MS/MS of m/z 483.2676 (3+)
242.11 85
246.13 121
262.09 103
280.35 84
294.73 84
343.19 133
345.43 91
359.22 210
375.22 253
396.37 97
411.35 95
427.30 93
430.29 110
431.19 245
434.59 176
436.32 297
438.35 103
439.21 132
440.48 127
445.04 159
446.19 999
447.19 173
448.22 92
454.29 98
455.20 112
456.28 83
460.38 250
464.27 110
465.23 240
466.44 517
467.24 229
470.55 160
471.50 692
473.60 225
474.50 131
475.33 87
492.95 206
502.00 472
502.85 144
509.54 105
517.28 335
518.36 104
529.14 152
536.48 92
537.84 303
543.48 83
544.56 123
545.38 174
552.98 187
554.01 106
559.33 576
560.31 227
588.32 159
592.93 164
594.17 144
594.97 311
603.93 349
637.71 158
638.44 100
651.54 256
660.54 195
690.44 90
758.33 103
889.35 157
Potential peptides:
  GALTSVQTMISLAR (high, 99%)
PTMs: none | Cleavages seen: 11 of 13 | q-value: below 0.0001 | Precursor neutral mass: 1446.781 Da
Assignments: {"b3": 242.11, "y2": 246.13, "b4": 343.19, "y3": 359.22, "y7++": 396.37, "b5": 430.29, "y4": 446.19, "y4 isotope": 447.19, "y8++": 460.38, "b10++": 502.00, "b6": 529.14, "b11++": 545.38, "y5": 559.33, "y5 isotope": 560.31, "y11++": 603.93, "y12++": 660.54, "y6": 690.44, "b8": 758.33, "b9": 889.35}

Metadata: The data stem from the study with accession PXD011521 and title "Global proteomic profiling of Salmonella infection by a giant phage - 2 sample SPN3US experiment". The protease used was trypsin. Tandem mass spectra were obtained on LTQ Orbitrap Velos. Expect fragment mass errors of up to 0.5 m/z.